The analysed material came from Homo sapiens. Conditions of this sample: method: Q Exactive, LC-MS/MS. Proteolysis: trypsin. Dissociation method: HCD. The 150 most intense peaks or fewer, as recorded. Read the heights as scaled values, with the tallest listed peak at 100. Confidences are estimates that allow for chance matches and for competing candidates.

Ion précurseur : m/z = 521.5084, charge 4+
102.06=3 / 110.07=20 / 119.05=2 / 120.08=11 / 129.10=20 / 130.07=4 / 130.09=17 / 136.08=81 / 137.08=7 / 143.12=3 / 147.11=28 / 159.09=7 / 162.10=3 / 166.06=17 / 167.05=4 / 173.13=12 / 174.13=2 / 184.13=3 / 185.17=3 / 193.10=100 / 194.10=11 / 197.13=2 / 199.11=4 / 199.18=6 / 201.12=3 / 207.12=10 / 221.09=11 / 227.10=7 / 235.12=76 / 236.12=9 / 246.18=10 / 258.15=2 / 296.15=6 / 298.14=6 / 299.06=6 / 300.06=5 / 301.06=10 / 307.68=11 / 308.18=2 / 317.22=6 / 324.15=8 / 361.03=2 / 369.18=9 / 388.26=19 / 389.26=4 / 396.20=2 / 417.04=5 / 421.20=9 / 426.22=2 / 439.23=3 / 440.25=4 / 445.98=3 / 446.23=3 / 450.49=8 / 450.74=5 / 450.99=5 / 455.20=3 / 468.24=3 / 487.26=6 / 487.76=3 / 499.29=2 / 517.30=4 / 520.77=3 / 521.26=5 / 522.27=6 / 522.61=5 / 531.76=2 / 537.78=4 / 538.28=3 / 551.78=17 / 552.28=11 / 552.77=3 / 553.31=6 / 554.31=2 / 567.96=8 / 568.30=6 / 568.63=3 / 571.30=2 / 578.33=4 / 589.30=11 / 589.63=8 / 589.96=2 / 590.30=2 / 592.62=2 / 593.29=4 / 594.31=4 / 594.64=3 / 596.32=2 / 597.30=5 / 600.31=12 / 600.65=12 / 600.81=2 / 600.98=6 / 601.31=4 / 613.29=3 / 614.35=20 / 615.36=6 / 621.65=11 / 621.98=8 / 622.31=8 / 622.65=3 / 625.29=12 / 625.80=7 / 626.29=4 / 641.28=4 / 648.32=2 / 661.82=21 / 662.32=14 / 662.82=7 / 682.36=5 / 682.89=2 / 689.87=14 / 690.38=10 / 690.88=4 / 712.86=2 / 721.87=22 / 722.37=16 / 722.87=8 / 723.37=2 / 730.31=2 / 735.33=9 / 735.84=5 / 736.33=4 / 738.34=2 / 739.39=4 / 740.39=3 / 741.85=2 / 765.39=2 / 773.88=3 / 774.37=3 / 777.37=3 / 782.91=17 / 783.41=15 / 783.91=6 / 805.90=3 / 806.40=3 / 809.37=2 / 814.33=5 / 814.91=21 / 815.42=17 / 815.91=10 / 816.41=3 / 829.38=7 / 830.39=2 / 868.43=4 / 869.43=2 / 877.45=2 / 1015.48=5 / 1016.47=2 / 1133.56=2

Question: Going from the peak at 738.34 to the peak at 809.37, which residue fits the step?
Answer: They sit 71.03 apart, and that matches alanine (A) (residue mass 71.04).

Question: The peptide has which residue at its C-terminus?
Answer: Lysine (K)

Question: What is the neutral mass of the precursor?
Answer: From (m/z − 1.00728) × 4 we get 2082.004 Da.

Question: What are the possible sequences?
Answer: GYPHWPARIDEM(ox)PEAAVK [99%]

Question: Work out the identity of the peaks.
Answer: immonium E 102.06, immonium H 110.07, y1-H2O+ 129.10, y1-NH3+ 130.09, immonium Y 136.08, immonium Y isotope 137.08, y1+ 147.11, immonium W 159.09, a2+ 193.10, a2+ isotope 194.10, internal PE-CO 199.11, internal PH-CO 207.12, b2+ 221.09, internal PE 227.10, internal PH 235.12, internal PH isotope 236.12, y2+ 246.18, internal HW-CO 296.15, internal PEA 298.14, y6++ 307.68, y6++ isotope 308.18, y3+ 317.22, internal HW 324.15, internal PEAA 369.18, y4+ 388.26, y4+ isotope 389.26, internal PHW 421.20, b4+ 455.20, internal PEAAV 468.24, y5-H2O+ 499.29, y5+ 517.30, internal PARID 553.31, internal PARID isotope 554.31, y15+++ 589.30, y15+++ isotope 589.63, y15+++ 2nd isotope 589.96, y15+++ 3rd isotope 590.30, b10++ 597.30, a5+ 613.29, y6+ 614.35, y6+ isotope 615.36, y16+++ 621.65, y16+++ isotope 621.98, y16+++ 2nd isotope 622.31, y16+++ 3rd isotope 622.65, b5+ 641.28, b11++ 661.82, b11++ isotope 662.32, b11++ 2nd isotope 662.82, y13-CH4SO++ 689.87, y13-CH4SO++ isotope 690.38, y13-CH4SO++ 2nd isotope 690.88, y13-H2O++ 712.86, y13++ 721.87, y13++ isotope 722.37, y13++ 2nd isotope 722.87, y13++ 3rd isotope 723.37, b12++ 735.33, b12++ isotope 735.84, b6+ 738.34, y14-CH4SO++ 782.91, y14-CH4SO++ isotope 783.41, y14-CH4SO++ 2nd isotope 783.91, y14-H2O++ 805.90, y14-NH3++ 806.40, b7+ 809.37, y14++ 814.91, y14++ isotope 815.42, y14++ 2nd isotope 815.91, y14++ 3rd isotope 816.41

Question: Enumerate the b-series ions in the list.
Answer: b2, b4, b5, b6, b7, b10, b11 and b12.

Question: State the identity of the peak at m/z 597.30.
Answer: The peak at m/z 597.30 is b10++: the first 10 residues (GYPHWPARID), charge 2+.

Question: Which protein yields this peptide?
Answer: Hepatoma-derived growth factor (HDGF, P51858), residues 22 to 39.